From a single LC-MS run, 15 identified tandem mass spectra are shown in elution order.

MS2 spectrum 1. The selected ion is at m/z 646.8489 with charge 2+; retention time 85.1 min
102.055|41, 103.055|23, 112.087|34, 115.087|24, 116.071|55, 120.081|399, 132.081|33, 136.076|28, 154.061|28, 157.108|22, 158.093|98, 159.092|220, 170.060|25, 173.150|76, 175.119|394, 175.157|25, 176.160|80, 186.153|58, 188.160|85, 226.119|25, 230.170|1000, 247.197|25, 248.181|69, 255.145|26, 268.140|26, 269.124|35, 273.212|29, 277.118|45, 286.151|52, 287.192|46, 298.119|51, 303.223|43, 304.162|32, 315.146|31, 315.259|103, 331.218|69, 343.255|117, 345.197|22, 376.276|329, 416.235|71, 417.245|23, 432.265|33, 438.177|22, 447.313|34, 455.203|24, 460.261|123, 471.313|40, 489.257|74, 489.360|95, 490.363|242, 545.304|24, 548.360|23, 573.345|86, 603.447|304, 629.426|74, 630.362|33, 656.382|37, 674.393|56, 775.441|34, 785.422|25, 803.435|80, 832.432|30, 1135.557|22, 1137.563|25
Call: [+229.1629]-TELTEWQR as its M+1 isotope
Certainty: high, 99%
PTMs: a TMT 6/10/11-plex tag on the N-terminus
Cleavages seen: 6 of 7
Observed mass: 1291.683 Da (M+1 peak)
Ion assignments:
  230.170 whole tag
  175.119 y1
  159.092 imm W
  460.261 b2
  158.093 y1-NH3
  573.345 b3
  803.435 b5
  489.257 y3
  331.218 b1
  674.393 b4
  286.151 y2-NH3
  303.223 a1
  102.055 imm E
  656.382 b4-H2O
  775.441 a5
  112.087 imm R-NH3
  432.265 a2
  832.432 y6
  785.422 b5-H2O
  157.108 y1-H2O

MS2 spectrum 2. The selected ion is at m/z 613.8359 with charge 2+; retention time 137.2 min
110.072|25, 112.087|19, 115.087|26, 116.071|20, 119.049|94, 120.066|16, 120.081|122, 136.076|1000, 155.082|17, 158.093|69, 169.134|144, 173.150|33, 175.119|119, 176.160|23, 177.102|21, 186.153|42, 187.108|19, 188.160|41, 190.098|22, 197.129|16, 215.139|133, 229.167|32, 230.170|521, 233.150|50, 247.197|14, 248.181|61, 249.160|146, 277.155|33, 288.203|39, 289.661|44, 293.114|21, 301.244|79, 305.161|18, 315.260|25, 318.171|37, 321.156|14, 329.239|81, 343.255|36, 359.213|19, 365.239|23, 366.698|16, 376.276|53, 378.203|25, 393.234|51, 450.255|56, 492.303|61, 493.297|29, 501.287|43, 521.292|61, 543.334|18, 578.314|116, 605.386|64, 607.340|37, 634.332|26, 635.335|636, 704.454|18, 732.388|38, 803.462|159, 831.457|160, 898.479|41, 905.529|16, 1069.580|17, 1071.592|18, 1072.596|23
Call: [+229.1629]-YGAGGPVYLT
Certainty: high, 99%
PTMs: a TMT 6/10/11-plex tag on the N-terminus
Precursor error: +2.2 ppm
Cleavages seen: 9 of 9
Observed mass: 1225.657 Da
Ion assignments:
  136.076 imm Y
  635.335 b5
  230.170 whole tag
  831.457 b7
  803.462 a7
  249.160 int. YL-CO
  169.134 int. PV-CO
  215.139 y2-H2O
  578.314 b4
  521.292 b3
  450.255 b2
  393.234 b1
  233.150 y2
  732.388 b6
  607.340 a5
  277.155 int. YL
  493.297 a3
  378.203 y3-H2O
  365.239 a1
  155.082 int. GP
  197.129 int. PV
  120.066 y1

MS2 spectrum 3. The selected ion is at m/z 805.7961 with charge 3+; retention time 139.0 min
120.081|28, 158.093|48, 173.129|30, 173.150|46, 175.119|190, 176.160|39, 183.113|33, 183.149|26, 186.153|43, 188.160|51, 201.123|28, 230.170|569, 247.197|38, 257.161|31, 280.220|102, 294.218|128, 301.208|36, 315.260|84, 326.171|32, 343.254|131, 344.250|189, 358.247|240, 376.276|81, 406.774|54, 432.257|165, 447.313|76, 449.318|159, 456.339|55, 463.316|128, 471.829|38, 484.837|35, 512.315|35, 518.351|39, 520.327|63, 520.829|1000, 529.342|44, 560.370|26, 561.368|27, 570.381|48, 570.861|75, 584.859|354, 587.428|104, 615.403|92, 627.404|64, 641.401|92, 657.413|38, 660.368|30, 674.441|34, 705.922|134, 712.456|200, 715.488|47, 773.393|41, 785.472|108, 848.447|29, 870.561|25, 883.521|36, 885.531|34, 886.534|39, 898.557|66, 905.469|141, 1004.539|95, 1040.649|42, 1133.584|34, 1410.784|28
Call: [+229.1629]-K[+229.1629]QPLDQLEVGSTVEGTVR as its M+1 isotope
Certainty: high, 99%
PTMs: a TMT 6/10/11-plex tag on the N-terminus and a TMT 6/10/11-plex tag on K1
Cleavages seen: 13 of 17
Observed mass: 2414.366 Da (M+1 peak)
Ion assignments:
  520.829 b5(2+)
  230.170 whole tag
  584.859 b6(2+)
  358.247 b2(2+)
  175.119 y1
  432.257 y4
  905.469 y9
  705.922 b8(2+)
  294.218 b1(2+)
  463.316 b4(2+)
  587.428 b1
  1004.539 y10
  641.401 b7(2+)
  406.774 b3(2+)
  158.093 y1-NH3
  715.488 b2
  1040.649 b5
  512.315 b5-NH3(2+)
  1133.584 y11
  183.113 int. TV-H2O
  326.171 int. PLD
  257.161 y2-NH3
  173.129 int. TV-CO
  660.368 y6
  848.447 y8
  201.123 int. TV

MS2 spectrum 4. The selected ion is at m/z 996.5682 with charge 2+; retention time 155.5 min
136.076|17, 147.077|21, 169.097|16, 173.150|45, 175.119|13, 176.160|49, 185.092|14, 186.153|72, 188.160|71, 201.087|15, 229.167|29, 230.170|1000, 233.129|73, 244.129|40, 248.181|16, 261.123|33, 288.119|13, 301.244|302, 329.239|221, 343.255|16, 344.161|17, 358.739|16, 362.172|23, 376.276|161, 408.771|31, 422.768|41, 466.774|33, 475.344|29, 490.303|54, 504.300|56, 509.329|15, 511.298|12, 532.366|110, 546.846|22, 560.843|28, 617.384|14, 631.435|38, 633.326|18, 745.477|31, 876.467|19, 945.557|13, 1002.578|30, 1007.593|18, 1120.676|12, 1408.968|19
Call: [+229.1629]-VPYTEGLGAENVGVK[+229.1629] as its M+1 isotope
Certainty: high, 99%
PTMs: a TMT 6/10/11-plex tag on the N-terminus and a TMT 6/10/11-plex tag on K15
Cleavages seen: 9 of 14
Observed mass: 1991.122 Da (M+1 peak)
Ion assignments:
  230.170 whole tag
  301.244 a1
  329.239 b1
  376.276 y1
  532.366 y3
  631.435 y4
  745.477 y5
  1002.578 y8
  475.344 y2
  362.172 int. PYT
  876.467 b6
  344.161 int. PYT-H2O
  136.076 imm Y
  288.119 int. TEG
  945.557 y7

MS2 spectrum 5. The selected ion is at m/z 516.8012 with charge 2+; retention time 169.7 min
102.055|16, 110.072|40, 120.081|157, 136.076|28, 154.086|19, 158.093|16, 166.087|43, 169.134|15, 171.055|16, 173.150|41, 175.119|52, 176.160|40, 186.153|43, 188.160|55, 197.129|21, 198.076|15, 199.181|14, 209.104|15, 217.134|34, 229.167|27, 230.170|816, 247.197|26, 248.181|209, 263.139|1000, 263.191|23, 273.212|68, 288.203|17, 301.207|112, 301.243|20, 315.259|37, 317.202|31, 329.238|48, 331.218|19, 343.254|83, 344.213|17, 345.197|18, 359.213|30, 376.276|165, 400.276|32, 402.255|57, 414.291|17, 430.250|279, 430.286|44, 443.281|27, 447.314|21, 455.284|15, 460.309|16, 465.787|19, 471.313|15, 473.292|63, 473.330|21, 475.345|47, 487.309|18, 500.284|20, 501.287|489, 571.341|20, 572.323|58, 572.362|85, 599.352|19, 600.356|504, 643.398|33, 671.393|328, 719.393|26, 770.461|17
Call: [+229.1629]-AEAVAVPF
Certainty: high, 99%
PTMs: a TMT 6/10/11-plex tag on the N-terminus
Precursor error: +2.3 ppm
Cleavages seen: 7 of 7
Observed mass: 1031.588 Da
Ion assignments:
  263.139 y2
  230.170 whole tag
  600.356 b4
  501.287 b3
  671.393 b5
  430.250 b2
  120.081 imm F
  301.207 b1
  572.362 a4
  273.212 a1
  473.292 a3
  402.255 a2
  166.087 y1
  643.398 a5
  197.129 int. VP
  770.461 b6
  102.055 imm E
  169.134 int. VP-CO

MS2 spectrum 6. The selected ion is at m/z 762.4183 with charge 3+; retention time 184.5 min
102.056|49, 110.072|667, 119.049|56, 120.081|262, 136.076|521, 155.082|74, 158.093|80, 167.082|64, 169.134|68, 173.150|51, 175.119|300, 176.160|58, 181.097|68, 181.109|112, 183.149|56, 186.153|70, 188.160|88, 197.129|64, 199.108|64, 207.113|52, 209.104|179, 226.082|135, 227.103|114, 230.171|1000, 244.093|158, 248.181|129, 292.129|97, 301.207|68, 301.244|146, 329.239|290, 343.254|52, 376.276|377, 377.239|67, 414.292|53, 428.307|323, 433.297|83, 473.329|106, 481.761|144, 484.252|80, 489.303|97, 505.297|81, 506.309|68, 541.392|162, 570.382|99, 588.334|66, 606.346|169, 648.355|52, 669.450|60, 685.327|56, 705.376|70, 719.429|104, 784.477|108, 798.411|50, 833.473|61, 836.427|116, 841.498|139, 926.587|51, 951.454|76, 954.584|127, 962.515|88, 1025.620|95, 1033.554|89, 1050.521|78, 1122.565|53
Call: [+229.1629]-VVLQDGLAHAVDSNELAFR as its M+2 isotope
Certainty: high, 99%
PTMs: a TMT 6/10/11-plex tag on the N-terminus
Cleavages seen: 13 of 18
Observed mass: 2284.233 Da (M+2 peak)
Ion assignments:
  230.171 whole tag
  110.072 imm H
  428.307 b2
  175.119 y1
  329.239 b1
  120.081 imm F
  541.392 b3
  301.244 a1
  841.498 b6
  954.584 b7
  836.427 y7
  784.477 b5
  1025.620 b8
  158.093 y1-NH3
  1050.521 y9
  951.454 y8
  506.309 y4
  669.450 b4
  926.587 a7
  102.056 imm E

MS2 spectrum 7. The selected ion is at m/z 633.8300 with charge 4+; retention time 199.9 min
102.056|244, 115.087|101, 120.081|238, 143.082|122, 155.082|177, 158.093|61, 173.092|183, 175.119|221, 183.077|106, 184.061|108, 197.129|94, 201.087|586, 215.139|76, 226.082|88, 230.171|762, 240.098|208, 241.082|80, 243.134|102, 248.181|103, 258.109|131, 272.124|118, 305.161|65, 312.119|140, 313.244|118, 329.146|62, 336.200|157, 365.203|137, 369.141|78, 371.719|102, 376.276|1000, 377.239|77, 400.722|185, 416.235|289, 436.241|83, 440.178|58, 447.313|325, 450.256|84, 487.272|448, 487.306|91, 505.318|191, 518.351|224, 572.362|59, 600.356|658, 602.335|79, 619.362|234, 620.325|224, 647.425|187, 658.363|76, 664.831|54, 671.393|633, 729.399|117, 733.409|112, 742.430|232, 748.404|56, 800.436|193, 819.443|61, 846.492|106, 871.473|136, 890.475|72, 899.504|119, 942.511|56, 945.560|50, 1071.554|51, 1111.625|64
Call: [+229.1629]-ADALAAEAEQEAEIAAENEK[+229.1629] as its M+1 isotope
Certainty: high, 99%
PTMs: a TMT 6/10/11-plex tag on the N-terminus and a TMT 6/10/11-plex tag on K20
Cleavages seen: 14 of 19
Observed mass: 2531.291 Da (M+1 peak)
Ion assignments:
  376.276 y1
  230.171 whole tag
  600.356 b4
  671.393 b5
  487.272 b3
  416.235 b2
  102.056 imm E
  619.362 y3
  742.430 b6
  505.318 y2
  871.473 b7
  272.124 int. AAE
  487.306 y2-H2O
  890.475 y6
  329.146 int. AEQ
  819.443 y5
  572.362 a4
  748.404 y4
  942.511 b8
  1071.554 b9

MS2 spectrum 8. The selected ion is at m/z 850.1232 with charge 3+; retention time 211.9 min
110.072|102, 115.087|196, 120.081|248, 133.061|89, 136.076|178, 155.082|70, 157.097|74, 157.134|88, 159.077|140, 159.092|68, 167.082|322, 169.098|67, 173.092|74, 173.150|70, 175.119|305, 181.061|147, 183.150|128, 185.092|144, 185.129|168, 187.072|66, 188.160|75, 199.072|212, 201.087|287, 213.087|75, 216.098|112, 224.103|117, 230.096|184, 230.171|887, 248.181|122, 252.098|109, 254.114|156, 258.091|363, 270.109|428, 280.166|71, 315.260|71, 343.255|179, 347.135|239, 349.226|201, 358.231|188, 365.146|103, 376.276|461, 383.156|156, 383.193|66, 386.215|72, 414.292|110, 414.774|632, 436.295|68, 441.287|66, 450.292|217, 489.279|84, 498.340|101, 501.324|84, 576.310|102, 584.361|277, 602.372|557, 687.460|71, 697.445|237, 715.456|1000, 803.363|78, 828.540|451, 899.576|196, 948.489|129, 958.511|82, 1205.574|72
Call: [+229.1629]-IASTIIAESAGVPC[+57.0215]VSWSGTGVR as its M+1 isotope
Certainty: high, 99%
PTMs: a TMT 6/10/11-plex tag on the N-terminus and carbamidomethylation on C14
Cleavages seen: 12 of 22
Observed mass: 2547.348 Da (M+1 peak)
Ion assignments:
  715.456 b5
  230.171 whole tag
  602.372 b4
  828.540 b6
  175.119 y1
  584.361 b4-H2O
  697.445 b5-H2O
  899.576 b7
  343.255 b1
  948.489 y9
  216.098 int. SAG
  414.292 b2
  576.310 y6
  489.279 y5
  501.324 b3
  1205.574 y11
  315.260 a1
  687.460 a5
  159.092 imm W

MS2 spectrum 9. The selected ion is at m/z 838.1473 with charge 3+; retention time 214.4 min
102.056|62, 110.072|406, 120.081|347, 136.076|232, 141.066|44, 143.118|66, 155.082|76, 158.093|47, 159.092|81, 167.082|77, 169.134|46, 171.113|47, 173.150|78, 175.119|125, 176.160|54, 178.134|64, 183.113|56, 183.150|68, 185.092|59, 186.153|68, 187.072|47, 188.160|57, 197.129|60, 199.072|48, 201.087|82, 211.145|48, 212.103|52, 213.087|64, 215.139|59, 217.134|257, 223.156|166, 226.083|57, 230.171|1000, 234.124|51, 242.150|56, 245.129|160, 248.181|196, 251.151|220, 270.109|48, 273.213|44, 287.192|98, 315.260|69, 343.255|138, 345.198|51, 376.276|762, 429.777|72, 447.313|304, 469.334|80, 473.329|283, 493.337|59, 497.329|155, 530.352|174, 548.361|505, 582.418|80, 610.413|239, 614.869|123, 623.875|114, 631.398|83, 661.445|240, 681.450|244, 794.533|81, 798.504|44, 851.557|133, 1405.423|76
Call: [+229.1629]-GPLLALGLENDYDLHITAK[+229.1629] as its M+1 isotope
Certainty: high, 98%
PTMs: a TMT 6/10/11-plex tag on the N-terminus and a TMT 6/10/11-plex tag on K19
Cleavages seen: 11 of 18
Observed mass: 2511.420 Da (M+1 peak)
Ion assignments:
  230.171 whole tag
  376.276 y1
  548.361 y3
  110.072 imm H
  447.313 y2
  681.450 b5
  661.445 y4
  610.413 b4
  136.076 imm Y
  251.151 int. LH
  530.352 y3-H2O
  223.156 int. LH-CO
  497.329 b3
  851.557 b7
  287.192 b1
  794.533 b6
  469.334 a3
  582.418 a4
  183.150 int. PL-CO
  143.118 int. LG-CO
  102.056 imm E
  197.129 int. IT-H2O
  215.139 int. IT
  242.150 int. ALG
  211.145 int. PL
  171.113 int. LG
  798.504 y5

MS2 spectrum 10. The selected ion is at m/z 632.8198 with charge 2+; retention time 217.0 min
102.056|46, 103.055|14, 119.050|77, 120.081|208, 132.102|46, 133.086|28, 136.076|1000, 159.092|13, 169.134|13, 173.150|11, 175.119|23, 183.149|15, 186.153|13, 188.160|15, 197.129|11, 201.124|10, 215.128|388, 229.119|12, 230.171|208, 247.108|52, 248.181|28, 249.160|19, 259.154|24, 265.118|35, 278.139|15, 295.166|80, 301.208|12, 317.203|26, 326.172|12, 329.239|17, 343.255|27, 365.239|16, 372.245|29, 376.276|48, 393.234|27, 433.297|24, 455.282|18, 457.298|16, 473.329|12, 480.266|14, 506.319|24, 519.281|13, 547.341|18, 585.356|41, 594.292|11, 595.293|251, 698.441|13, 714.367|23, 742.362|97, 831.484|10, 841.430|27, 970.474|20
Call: [+229.1629]-YSDFVEYL
Certainty: high, 99%
PTMs: a TMT 6/10/11-plex tag on the N-terminus
Precursor error: +1.9 ppm
Cleavages seen: 7 of 7
Observed mass: 1263.625 Da
Ion assignments:
  136.076 imm Y
  595.293 b3
  230.171 whole tag
  120.081 imm F
  742.362 b4
  295.166 y2
  102.056 imm E
  132.102 y1
  841.430 b5
  393.234 b1
  714.367 a4
  970.474 b6
  365.239 a1
  480.266 b2
  229.119 int. VE
  201.124 int. VE-CO

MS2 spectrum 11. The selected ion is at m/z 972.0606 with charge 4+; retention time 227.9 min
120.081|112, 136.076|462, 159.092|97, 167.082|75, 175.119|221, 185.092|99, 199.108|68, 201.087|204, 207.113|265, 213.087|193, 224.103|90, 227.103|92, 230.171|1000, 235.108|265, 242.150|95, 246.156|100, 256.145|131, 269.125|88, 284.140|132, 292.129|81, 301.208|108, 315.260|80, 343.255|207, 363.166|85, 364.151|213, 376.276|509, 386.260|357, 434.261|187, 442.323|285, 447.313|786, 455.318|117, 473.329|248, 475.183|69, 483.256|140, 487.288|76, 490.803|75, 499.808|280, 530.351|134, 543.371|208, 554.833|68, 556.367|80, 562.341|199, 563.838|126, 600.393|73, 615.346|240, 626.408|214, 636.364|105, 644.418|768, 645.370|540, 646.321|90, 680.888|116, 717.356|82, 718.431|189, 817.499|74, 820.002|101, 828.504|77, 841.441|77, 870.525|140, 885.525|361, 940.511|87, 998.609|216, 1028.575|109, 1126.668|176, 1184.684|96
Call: [+229.1629]-LVTTPSGLQYAELLLGSGDTPK[+229.1629]PGNVVGVDAK[+229.1629] as its M+1 isotope
Certainty: high, 99%
PTMs: a TMT 6/10/11-plex tag on the N-terminus, a TMT 6/10/11-plex tag on K22 and a TMT 6/10/11-plex tag on K32
Cleavages seen: 17 of 31
Observed mass: 3884.213 Da (M+1 peak)
Ion assignments:
  230.171 whole tag
  447.313 y2
  644.418 b4
  376.276 y1
  136.076 imm Y
  885.525 b7
  442.323 b2
  207.113 int. YA-CO
  235.108 int. YA
  998.609 b8
  626.408 b4-H2O
  364.151 int. YAE
  543.371 b3
  343.255 b1
  201.087 int. AE
  562.341 y3
  718.431 y5
  1126.668 b9
  483.256 int. PSGLQ
  870.525 y13(2+)
  455.318 int. PK[+229.1629]
  1028.575 y17(2+)
  820.002 y12(2+)
  185.092 int. PS
  1184.684 y10
  242.150 int. LQ
  646.321 int. PSGLQY
  269.125 int. PGN
  363.166 int. QYA
  292.129 int. QY
  556.367 int. TPK[+229.1629]
  315.260 a1
  828.504 b6
  167.082 int. PS-H2O
  817.499 y6
  199.108 int. TP

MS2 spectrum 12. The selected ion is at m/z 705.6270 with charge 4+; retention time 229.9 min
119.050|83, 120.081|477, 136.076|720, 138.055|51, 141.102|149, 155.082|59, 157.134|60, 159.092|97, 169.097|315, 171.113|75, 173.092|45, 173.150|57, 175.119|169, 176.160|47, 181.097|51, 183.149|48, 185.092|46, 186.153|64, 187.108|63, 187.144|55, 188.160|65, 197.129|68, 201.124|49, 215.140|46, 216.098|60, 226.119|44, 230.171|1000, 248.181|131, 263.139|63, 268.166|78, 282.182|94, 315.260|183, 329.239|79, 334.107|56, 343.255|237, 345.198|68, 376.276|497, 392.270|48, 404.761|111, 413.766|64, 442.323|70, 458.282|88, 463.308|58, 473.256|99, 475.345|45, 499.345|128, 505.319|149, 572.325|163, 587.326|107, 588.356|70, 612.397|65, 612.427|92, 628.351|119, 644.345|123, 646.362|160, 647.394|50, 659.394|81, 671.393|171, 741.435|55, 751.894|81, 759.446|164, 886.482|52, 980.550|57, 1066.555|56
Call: [+229.1629]-LDSTLYSQPAIFVC[+57.0215]SLAAM[+15.9949]EK[+229.1629] as its M+1 isotope
Certainty: fairly high, 90%
PTMs: a TMT 6/10/11-plex tag on the N-terminus, carbamidomethylation on C14, oxidation on M19 and a TMT 6/10/11-plex tag on K21
Cleavages seen: 6 of 20
Observed mass: 2818.479 Da (M+1 peak)
Ion assignments:
  230.171 whole tag
  136.076 imm Y
  376.276 y1
  120.081 imm F
  343.255 b1
  315.260 a1
  759.446 b5
  646.362 b4
  505.319 y2
  628.351 b4-H2O
  282.182 int. PAI
  458.282 b2
  659.394 y4-CH4SO
  588.356 y3-CH4SO
  741.435 b5-H2O

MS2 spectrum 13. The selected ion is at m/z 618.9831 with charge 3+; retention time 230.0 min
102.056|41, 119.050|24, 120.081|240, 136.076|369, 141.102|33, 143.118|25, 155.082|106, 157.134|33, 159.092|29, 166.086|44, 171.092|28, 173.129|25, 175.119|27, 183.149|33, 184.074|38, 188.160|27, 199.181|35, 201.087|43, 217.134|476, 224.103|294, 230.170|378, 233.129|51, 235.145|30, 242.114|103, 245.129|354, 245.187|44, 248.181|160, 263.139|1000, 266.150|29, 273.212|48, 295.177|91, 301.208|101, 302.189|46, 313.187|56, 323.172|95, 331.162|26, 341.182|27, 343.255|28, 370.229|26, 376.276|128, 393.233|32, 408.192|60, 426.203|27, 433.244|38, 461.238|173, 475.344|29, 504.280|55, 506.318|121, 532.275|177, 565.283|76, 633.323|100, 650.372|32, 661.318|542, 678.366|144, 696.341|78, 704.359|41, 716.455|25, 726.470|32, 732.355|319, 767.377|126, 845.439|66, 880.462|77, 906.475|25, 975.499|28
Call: [+229.1629]-AC[+57.0215]AEAIPGSVPFYPF
Certainty: high, 99%
PTMs: a TMT 6/10/11-plex tag on the N-terminus and carbamidomethylation on C2
Precursor error: +2.7 ppm
Cleavages seen: 9 of 14
Observed mass: 1853.927 Da
Ion assignments:
  263.139 y2
  661.318 b4
  230.170 whole tag
  136.076 imm Y
  245.129 y2-H2O
  732.355 b5
  224.103 int. PGS-H2O
  120.081 imm F
  532.275 b3
  461.238 b2
  155.082 int. PG
  242.114 int. PGS
  301.208 b1
  633.323 a4
  845.439 b6
  408.192 y3-H2O
  504.280 a3
  273.212 a1
  166.086 y1
  201.087 int. AE
  102.056 imm E
  704.359 a5
  433.244 a2
  341.182 int. PGSV
  426.203 y3

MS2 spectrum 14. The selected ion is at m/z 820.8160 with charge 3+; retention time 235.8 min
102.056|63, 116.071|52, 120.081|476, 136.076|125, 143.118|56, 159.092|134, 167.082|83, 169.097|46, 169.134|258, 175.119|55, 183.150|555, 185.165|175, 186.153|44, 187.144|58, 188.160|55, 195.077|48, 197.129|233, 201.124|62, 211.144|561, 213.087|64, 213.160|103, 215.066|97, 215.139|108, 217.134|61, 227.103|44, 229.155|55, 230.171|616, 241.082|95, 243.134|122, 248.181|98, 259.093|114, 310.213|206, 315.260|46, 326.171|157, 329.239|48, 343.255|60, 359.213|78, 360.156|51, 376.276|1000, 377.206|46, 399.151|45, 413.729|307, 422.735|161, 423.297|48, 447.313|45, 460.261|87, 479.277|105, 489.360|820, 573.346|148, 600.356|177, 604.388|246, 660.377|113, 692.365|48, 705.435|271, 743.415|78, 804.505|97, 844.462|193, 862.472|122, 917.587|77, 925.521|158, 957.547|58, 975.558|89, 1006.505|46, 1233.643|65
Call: [+229.1629]-ETLSTTLEEPLVLVTDIK[+229.1629] as its M+1 isotope
Certainty: high, 99%
PTMs: a TMT 6/10/11-plex tag on the N-terminus and a TMT 6/10/11-plex tag on K18
Cleavages seen: 13 of 17
Observed mass: 2459.426 Da (M+1 peak)
Ion assignments:
  376.276 y1
  489.360 y2
  230.171 whole tag
  705.435 y4
  604.388 y3
  310.213 int. PLV
  844.462 b6-H2O
  573.346 b3
  862.472 b6
  660.377 b4
  804.505 y5
  975.558 b7
  460.261 b2
  359.213 b1
  743.415 b5-H2O
  917.587 y6
  1233.643 b9
  102.056 imm E
  957.547 b7-H2O
  423.297 int. PLVL

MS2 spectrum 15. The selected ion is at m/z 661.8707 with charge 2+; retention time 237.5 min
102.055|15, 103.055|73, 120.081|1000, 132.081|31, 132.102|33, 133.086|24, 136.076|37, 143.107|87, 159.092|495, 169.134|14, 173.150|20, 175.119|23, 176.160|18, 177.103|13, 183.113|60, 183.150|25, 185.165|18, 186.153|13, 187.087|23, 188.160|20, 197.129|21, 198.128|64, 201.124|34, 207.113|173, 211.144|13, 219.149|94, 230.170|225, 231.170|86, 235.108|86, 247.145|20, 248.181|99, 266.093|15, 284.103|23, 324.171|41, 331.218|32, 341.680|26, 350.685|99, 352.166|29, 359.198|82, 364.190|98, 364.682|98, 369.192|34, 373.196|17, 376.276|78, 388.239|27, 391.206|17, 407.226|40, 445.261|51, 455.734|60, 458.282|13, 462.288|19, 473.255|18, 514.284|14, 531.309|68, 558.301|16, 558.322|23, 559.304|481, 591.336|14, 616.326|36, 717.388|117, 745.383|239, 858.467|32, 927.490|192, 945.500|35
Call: [+229.1629]-TGGNWISFVL
Certainty: high, 99%
PTMs: a TMT 6/10/11-plex tag on the N-terminus
Precursor error: +2.7 ppm
Cleavages seen: 9 of 9
Observed mass: 1321.727 Da
Ion assignments:
  120.081 imm F
  159.092 imm W
  559.304 b4
  745.383 b5
  230.170 whole tag
  927.490 b7-H2O
  207.113 int. SF-CO
  717.388 a5
  219.149 int. FV-CO
  231.170 y2
  235.108 int. SF
  531.309 a4
  183.113 int. IS-H2O
  445.261 b3
  945.500 b7
  201.124 int. IS
  132.102 y1
  331.218 b1
  858.467 b6
  388.239 b2
  247.145 int. FV

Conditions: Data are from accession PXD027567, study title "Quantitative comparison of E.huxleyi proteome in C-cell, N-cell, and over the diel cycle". Source organism: Emiliania huxleyi. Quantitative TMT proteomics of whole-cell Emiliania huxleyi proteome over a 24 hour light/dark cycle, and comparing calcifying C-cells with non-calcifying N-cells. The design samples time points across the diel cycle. Protease used: trypsin. Note that the data were acquired on Q Exactive HF with HCD fragmentation.